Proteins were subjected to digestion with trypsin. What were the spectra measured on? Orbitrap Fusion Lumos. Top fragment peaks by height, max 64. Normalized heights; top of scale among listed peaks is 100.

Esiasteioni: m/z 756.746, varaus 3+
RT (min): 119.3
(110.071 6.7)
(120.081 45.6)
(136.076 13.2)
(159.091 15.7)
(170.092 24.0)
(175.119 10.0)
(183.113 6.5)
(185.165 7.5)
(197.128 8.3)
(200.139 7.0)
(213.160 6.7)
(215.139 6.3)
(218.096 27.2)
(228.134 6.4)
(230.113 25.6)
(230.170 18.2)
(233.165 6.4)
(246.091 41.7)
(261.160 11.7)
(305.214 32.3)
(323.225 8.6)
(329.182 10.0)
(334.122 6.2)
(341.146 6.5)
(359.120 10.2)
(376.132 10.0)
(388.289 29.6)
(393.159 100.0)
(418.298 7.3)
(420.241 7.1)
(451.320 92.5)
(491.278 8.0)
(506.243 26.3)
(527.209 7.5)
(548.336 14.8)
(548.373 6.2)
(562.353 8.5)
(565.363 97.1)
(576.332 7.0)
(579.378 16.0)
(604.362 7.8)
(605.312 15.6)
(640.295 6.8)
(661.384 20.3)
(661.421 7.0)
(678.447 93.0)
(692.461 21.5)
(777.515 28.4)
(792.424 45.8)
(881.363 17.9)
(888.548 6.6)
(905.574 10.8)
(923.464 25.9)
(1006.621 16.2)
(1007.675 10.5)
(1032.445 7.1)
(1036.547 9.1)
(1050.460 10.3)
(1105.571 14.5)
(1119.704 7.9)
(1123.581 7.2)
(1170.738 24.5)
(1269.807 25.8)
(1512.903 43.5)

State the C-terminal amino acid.
That is lysine (K).

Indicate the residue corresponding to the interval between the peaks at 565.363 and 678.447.
The spacing of 113.084 matches leucine or isoleucine (L/I), whose residue mass is 113.084.

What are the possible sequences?
- NMFLVGEGDSVITQVLNK[TMTpro]: 0.99

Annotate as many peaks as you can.
451.320 → y1
565.363 → y2
678.447 → y3
777.515 → y4
905.574 → y5
1006.621 → y6
1119.704 → y7
246.091 → b2
393.159 → b3
506.243 → b4
605.312 → b5
1050.460 → b10
548.336 → y2-17
661.421 → y3-17
888.548 → y5-17
376.132 → b3-17
1032.445 → b10-18
218.096 → a2
185.165 → internal-LV-28
197.128 → internal-IT-18
200.139 → internal-QV-28
213.160 → internal-LV
215.139 → internal-IT
228.134 → internal-QV
230.113 → internal-TQ
233.165 → internal-FL-28
261.160 → internal-FL
329.182 → internal-TQV
359.120 → internal-GEGD
120.081 → immonium F
305.214 → cleaved tag

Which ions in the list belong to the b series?
b2, b3, b4, b5 and b10.

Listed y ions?
y1, y2, y3, y4, y5, y6 and y7.